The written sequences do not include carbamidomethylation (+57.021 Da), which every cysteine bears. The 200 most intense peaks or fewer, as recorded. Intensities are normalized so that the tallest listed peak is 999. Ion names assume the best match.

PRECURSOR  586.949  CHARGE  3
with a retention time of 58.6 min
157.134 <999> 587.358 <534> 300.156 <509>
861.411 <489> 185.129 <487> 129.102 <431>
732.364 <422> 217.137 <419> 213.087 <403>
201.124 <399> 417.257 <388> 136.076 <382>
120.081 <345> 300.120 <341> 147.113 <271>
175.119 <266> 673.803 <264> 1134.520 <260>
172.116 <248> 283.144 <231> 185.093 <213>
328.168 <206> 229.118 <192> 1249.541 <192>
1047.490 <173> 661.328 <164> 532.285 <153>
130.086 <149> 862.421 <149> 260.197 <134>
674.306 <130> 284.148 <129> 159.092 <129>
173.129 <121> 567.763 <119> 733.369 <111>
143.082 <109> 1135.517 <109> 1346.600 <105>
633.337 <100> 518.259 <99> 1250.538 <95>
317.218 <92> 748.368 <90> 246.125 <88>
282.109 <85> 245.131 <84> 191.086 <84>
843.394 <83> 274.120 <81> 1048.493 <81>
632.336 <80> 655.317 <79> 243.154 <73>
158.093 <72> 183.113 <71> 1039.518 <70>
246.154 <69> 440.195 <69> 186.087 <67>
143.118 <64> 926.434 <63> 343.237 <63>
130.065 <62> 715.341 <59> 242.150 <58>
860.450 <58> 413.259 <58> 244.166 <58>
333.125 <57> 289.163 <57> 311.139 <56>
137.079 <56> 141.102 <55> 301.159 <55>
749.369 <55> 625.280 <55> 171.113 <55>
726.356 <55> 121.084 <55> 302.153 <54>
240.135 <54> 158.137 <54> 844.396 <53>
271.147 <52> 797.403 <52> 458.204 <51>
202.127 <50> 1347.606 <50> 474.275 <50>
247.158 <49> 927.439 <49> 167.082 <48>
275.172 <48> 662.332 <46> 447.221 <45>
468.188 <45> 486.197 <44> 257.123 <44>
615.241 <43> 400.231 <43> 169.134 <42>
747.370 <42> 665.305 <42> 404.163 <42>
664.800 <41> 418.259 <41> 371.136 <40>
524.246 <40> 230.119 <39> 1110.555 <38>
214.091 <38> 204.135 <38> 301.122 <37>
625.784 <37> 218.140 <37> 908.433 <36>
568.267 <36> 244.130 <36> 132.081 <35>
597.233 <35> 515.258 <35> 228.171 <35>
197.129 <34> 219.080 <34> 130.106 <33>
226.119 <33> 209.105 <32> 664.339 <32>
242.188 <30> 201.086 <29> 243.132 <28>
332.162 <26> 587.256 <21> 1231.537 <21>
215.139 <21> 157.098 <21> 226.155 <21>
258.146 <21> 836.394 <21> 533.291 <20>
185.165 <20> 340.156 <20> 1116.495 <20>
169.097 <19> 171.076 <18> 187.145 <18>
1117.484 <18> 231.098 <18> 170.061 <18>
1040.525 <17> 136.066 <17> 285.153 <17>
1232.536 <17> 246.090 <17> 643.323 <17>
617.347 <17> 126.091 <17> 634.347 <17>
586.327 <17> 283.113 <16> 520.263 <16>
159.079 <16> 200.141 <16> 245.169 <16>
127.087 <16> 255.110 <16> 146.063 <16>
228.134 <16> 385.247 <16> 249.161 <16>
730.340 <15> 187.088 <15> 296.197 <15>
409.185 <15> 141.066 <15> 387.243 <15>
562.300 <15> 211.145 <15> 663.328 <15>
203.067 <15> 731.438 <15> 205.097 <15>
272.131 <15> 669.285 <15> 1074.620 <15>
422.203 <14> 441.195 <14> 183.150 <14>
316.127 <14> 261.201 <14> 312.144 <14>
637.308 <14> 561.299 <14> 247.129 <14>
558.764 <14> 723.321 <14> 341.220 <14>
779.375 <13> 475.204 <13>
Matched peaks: 157.134 (a2), 158.093 (y1-NH3), 158.137 (a2 isotope), 159.092 (immonium W), 175.119 (y1), 183.150 (int LP-CO), 185.093 (int PD-CO), 185.129 (b2), 201.086 (int EA), 201.124 (int LD-CO), 202.127 (int LD-CO isotope), 203.067 (int DS), 211.145 (int LP), 213.087 (int PD), 214.091 (int PD isotope), 229.118 (int LD), 230.119 (int LD isotope), 244.130 (int DK), 246.125 (int SW-CO), 247.129 (int SW-CO isotope), 274.120 (int SW), 282.109 (int PDS-H2O), 283.113 (int PDS-H2O isotope), 289.163 (y2), 300.120 (int PDS), 300.156 (b3), 301.122 (int PDS isotope), 301.159 (b3 isotope), 400.231 (y3-NH3), 417.257 (y3), 418.259 (y3 isotope), 422.203 (y7-H2O++), 441.195 (int DLPD), 486.197 (int PDSW), 515.258 (y4-NH3), 524.246 (y8++), 532.285 (y4), 533.291 (y4 isotope), 558.764 (y9-H2O++), 567.763 (y9++), 568.267 (y9++ isotope), 615.241 (int PDSWE), 625.280 (y10++), 625.784 (y10++ isotope), 643.323 (y5-H2O), 661.328 (y5), 662.332 (y5 isotope), 664.800 (y11-H2O++), 665.305 (y11-H2O++ isotope), 673.803 (y11++), 674.306 (y11++ isotope), 715.341 (y6-NH3), 730.340 (y12++), 732.364 (y6), 733.369 (y6 isotope), 843.394 (y7-H2O), 844.396 (y7-H2O isotope), 861.411 (y7), 862.421 (y7 isotope), 1047.490 (y8), 1048.493 (y8 isotope), 1117.484 (y9-NH3), 1134.520 (y9), 1135.517 (y9 isotope), 1231.537 (y10-H2O), 1232.536 (y10-H2O isotope), 1249.541 (y10), 1250.538 (y10 isotope), 1346.600 (y11), 1347.606 (y11 isotope)
Peptide call: ALDLPDSWEAEDKNR
How sure: high
Modifications: none; Elemental formula: C75H115N21O28; Matched intensity: 53%; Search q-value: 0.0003; From protein: ABC transporter, permease protein, putative (TDE_1851, Q73LL1); Protein positions: 125-139; Stretches of unproven order: A1-L2

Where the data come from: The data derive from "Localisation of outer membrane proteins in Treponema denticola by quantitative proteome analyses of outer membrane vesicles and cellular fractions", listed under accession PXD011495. Species: Treponema denticola ATCC 35405. Conditions of this sample: strain: ATCC 35405. Proteolytic enzyme: trypsin. Instrument = Q Exactive; fragmentation = HCD.